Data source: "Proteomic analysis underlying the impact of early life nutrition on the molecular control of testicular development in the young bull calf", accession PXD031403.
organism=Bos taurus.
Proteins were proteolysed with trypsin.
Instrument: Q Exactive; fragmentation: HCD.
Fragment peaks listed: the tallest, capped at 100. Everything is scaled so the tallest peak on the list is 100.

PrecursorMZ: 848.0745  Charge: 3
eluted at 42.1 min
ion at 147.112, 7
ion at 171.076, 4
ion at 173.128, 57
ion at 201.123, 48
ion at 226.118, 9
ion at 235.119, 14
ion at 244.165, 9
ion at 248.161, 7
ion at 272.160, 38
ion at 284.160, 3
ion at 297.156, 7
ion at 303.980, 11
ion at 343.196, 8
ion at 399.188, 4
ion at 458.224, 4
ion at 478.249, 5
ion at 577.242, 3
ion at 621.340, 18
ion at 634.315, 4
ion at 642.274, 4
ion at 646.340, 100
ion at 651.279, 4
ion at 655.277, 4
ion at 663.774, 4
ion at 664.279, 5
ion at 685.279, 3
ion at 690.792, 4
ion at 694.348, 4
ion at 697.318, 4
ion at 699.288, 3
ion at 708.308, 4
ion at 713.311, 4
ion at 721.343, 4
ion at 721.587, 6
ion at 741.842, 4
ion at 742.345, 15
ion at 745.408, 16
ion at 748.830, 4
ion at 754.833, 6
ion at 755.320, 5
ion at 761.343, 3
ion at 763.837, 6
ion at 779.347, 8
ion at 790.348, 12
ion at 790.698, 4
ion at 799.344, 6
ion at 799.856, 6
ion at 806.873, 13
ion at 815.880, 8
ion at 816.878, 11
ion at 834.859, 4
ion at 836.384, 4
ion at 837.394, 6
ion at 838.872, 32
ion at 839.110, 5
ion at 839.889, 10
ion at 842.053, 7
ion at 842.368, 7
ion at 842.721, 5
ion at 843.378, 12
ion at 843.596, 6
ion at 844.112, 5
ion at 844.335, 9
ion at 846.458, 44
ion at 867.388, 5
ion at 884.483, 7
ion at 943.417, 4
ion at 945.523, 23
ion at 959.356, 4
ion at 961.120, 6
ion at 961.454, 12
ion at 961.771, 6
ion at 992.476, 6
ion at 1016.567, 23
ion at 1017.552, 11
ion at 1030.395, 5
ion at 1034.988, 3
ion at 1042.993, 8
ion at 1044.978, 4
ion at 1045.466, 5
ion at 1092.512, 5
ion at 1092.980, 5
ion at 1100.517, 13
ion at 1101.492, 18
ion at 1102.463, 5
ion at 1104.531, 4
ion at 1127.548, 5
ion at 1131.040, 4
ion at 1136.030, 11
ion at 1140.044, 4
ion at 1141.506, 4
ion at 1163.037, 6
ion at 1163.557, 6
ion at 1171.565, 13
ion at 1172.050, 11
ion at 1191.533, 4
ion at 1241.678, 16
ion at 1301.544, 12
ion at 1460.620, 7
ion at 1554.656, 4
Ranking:
#1 SLAADTNM(+15.99)QHTDPQAVTVPATETK, probability 0.99
Modifications: oxidation on M8
Calculated mass: 2541.2017 Da
Mass error: -0.0 ppm
Matched intensity: 58%
Cleavages seen: 14 of 23
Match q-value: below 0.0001
Fragment matches:
147.112: y1
173.128: a2
201.123: b2
226.118: internal PQ
244.165: a3
248.161: y2
272.160: b3
297.156: internal PQA
343.196: b4
399.188: internal PATE
458.224: b5
478.249: y4
621.340: y12(2+)
642.274: b12-18(2+)
646.340: y6
651.279: b12(2+)
690.792: b13-18(2+)
745.408: y7
754.833: b14-18(2+)
755.320: b14-17(2+)
763.837: b14(2+)
790.348: b15-18(2+)
799.344: b15(2+)
839.889: b16-18(2+)
846.458: y8
945.523: y9
992.476: y18(2+)
1016.567: y10
1042.993: y19(2+)
1100.517: y20(2+)
1136.030: y21(2+)
1163.037: y22-17(2+)
1171.565: y22(2+)
1241.678: y12
1301.544: b12